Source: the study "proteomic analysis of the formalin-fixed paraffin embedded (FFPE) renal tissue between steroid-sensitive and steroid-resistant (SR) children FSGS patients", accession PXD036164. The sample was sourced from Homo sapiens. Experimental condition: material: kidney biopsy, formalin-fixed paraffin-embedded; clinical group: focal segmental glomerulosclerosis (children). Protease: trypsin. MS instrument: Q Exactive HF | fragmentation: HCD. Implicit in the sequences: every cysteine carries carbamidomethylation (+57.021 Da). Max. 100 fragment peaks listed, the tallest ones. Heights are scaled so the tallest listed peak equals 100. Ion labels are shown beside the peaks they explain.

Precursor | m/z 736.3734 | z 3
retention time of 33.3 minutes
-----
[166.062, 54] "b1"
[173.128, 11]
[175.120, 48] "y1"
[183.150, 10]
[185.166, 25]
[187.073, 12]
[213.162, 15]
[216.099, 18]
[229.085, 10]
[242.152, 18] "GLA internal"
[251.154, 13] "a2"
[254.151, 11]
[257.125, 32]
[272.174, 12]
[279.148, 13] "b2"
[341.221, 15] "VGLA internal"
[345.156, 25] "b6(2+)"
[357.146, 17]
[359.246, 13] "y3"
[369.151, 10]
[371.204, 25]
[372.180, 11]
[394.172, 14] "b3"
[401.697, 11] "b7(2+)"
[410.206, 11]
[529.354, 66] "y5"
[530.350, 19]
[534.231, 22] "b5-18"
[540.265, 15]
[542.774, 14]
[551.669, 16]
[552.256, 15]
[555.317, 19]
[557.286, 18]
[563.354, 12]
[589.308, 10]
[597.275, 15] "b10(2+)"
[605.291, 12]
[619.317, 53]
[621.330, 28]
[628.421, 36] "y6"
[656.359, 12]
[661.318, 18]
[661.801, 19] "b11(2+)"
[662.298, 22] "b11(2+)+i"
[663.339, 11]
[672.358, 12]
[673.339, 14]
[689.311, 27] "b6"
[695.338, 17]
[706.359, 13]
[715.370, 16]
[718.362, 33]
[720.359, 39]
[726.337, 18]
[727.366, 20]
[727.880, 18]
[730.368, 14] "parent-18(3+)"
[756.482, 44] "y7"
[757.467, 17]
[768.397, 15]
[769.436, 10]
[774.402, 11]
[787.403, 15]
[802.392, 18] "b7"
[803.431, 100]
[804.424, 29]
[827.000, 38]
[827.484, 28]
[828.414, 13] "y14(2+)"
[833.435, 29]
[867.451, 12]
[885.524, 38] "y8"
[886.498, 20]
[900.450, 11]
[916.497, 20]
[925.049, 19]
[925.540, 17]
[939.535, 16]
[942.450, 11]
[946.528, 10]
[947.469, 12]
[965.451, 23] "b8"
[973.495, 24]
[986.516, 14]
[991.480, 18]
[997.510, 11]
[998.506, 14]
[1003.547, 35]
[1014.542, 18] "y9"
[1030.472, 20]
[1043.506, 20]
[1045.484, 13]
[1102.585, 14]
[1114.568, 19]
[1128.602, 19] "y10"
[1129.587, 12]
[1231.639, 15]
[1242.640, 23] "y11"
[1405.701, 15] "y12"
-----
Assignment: [+27.9949]-HIDSAHLYNNEEQVGLAIR
Confidence: 85%
Elemental formula: C95H147N29O32
Calculated mass: 2206.0767 Da
Mass error: +9.8 ppm
Precursor neutral mass: 2206.098 Da
Order not fixed by the main ion series: S4-A5, G15-L16, A17-I18